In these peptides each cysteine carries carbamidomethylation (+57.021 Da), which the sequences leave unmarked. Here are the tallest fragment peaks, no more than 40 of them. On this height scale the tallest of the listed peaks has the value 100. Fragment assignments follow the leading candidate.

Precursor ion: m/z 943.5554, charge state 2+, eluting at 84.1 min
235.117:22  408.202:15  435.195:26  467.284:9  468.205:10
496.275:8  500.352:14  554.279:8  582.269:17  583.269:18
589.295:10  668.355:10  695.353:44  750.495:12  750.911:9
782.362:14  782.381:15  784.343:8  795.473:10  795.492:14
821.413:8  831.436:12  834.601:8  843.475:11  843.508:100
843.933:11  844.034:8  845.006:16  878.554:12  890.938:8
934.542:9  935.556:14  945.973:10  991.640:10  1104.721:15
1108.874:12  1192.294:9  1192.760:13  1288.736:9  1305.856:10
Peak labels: 235.12 is internal PH; 435.20 is b4; 500.35 is y4; 582.27 is b5; 695.35 is b6; 750.50 is y6; 782.38 is b7; 843.51 is y14++; 878.55 is y7; 934.54 is precursor-H2O++; 991.64 is y8; 1104.72 is y9
Ranked matches: {"AEPHFLSILQHLLLVR": "99%"}
Molecular formula: C89H144N24O21 | Calculated mass: 1885.0938 Da | Intensity explained: 49% | Bonds covered: 9 of 15 | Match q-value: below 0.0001 | Protein: Protein diaphanous homolog 1 (DIAPH1, O60610) | Residues: 406-421 | Organism: Homo sapiens

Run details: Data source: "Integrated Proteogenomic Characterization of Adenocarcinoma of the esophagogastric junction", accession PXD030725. Source species: Homo sapiens. The sample: material: esophagogastric junction tissue. Protease: trypsin. The mass spectrometer was autoflex.